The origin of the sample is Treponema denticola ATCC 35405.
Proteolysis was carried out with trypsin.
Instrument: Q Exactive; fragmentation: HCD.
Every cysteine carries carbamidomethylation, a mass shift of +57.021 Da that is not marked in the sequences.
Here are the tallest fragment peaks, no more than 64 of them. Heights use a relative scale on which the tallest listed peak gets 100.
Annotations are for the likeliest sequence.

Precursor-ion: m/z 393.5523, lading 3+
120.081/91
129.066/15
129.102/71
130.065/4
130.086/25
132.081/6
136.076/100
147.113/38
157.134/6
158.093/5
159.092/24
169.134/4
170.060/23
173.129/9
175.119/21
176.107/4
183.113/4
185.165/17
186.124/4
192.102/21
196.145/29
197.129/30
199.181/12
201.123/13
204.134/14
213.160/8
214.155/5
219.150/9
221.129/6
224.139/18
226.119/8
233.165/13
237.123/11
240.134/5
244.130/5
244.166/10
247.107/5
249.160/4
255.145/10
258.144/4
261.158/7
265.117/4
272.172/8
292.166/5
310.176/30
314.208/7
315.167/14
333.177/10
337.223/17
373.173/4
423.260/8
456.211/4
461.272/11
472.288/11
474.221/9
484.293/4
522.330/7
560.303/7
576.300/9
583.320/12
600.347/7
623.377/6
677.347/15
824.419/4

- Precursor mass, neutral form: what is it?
  Take the m/z, subtract 1.00728, multiply what remains by 3, and you get 1177.635 Da.

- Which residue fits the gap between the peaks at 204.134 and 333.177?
  The step is 129.043; glutamate (E) has residue mass 129.043 and matches it.

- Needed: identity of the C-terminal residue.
  It is lysine (K).

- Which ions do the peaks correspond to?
  m/z 147.113: y1
m/z 204.134: y2
m/z 333.177: y3
m/z 461.272: y4
m/z 576.300: y5
m/z 677.347: y6
m/z 824.419: y7
m/z 129.102: y1-H2O
m/z 130.086: y1-NH3
m/z 186.124: y2-H2O
m/z 315.167: y3-H2O
m/z 224.139: b2-H2O
m/z 337.223: b3-H2O
m/z 484.293: b4-H2O
m/z 214.155: a2
m/z 373.173: internal DKE
m/z 474.221: internal TDKE
m/z 120.081: F immonium

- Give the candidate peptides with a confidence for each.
    QILFTDKEGK (99%)

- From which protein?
  Adenylate cyclase, putative (TDE_1986, Q73L79), residues 252 to 261.